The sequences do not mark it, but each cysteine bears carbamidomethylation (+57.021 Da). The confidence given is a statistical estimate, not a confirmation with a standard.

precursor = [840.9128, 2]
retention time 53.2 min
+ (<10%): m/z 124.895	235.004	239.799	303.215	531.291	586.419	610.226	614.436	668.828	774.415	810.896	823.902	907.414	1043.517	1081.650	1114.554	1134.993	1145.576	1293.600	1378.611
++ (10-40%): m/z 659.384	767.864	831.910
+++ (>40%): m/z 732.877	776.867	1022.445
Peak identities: 303.22 = y2, 659.38 = y6, 732.88 = y12++, 767.86 = b13++, 774.42 = y7, 831.91 = prec-H2O++, 907.41 = b7, 1022.45 = b8, 1145.58 = y10, 1378.61 = b12
Proposed sequence: SEYRELEDGGLERK (0.90)
Intensity explained: 57%; Bonds covered: 6 of 13; Source protein: Epoxide hydrolase 1 (Ephx1, Q9D379); Residues the ladder does not order: S1-E2, Y3-R4, E5-E7, G9-E12

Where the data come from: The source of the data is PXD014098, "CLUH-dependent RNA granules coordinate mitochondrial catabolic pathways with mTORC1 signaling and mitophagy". Material from Mus musculus was analysed. Experimental condition: material: primary hepatocytes; genotype: liver-specific Cluh knockout. enzyme=trypsin. Instrument: Q Exactive, HCD.